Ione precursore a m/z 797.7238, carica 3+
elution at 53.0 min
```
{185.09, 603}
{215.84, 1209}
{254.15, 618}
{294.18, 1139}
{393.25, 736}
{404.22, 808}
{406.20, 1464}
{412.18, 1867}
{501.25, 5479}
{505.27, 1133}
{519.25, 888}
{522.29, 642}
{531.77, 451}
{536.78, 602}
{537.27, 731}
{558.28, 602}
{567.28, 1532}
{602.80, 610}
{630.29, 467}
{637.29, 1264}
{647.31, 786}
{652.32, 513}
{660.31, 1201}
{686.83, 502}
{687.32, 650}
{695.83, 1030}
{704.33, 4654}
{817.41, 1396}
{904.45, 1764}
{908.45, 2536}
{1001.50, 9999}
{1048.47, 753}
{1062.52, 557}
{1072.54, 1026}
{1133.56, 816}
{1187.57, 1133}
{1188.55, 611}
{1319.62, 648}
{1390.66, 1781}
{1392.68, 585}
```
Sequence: GTLPSHLSDPGAADAPSLGQDTQR
P(correct): 0.99
Other candidates: none found
PTMs: none | Elemental formula: C99H159N31O38 | Precursor error: +1.4 ppm | Matched intensity: 83% | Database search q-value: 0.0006 | Organism: Bos taurus | Observed mass: 2390.150 Da | Residues the ladder does not order: G1-D9, P10-G11, T22-R24
What each peak is:
185.09,internal-PS
254.15,b3-18
404.22,y3
412.18,internal-PGAAD
501.25,y9^2
519.25,y4
531.77,b11^2
536.78,y10^2
537.27,y10^2 13C
558.28,b12-18^2
567.28,b12^2
602.80,b13^2
630.29,y5-17
637.29,internal-PSHLSD
647.31,y5
660.31,b14^2
686.83,b15-18^2
695.83,b15^2
704.33,y6
817.41,y7
904.45,y8
908.45,b9
1001.50,y9
1062.52,b11
1072.54,y10
1133.56,b12
1187.57,y11
1319.62,b14
1390.66,b15

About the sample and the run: Organism(s): Bos taurus. Sample conditions: material: testes parenchyma. Digestion: trypsin. The peptide ions were fragmented by HCD; the mass spectrometer was Q Exactive.